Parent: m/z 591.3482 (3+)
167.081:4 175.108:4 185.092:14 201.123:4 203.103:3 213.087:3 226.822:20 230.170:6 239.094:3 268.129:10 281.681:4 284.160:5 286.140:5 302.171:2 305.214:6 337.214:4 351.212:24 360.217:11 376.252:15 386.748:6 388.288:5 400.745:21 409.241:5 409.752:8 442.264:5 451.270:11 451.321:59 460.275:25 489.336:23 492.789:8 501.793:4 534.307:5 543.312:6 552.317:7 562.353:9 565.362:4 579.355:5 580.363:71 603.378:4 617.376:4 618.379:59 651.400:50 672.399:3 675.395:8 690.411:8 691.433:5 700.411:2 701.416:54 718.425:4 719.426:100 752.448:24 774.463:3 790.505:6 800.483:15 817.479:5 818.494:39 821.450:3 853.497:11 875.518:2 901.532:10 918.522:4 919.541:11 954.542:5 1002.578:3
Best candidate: [TMTpro]-ALETVTTTAEK[TMTpro]
Assignment confidence: confident
Modifications: a TMTpro tag on the N-terminus and a TMTpro tag on K11; Chemical formula: C65[13C]14H136N14[15N]4O26; Monoisotopic mass: 1771.0224 Da; Error: +0.2 ppm; Matched intensity: 70%; Cleavages seen: 10 of 10; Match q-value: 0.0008; Measured neutral mass: 1771.023 Da; Termini: one end was not made by the enzyme; Order not shown by the fragments: none
Ions assigned: {"int. TT-CO": 175.108, "int. TT-H2O": 185.092, "int. TV": 201.123, "int. TT": 203.103, "y2-H2O++": 281.681, "int. TVT-H2O": 284.160, "int. TVT": 302.171, "cleaved tag": 305.214, "b1": 376.252, "y1": 451.321, "b2": 489.336, "y2-H2O": 562.353, "y2": 580.363, "b3": 618.379, "y3": 651.400, "a4": 691.433, "b4-H2O": 701.416, "b4": 719.426, "y4": 752.448, "a5": 790.505, "b5-H2O": 800.483, "b5": 818.494, "y5": 853.497, "b6-H2O": 901.532, "b6": 919.541, "y6": 954.542, "b7-H2O": 1002.578}

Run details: The proteins underwent trypsin digestion. Instrument | Orbitrap Fusion Lumos.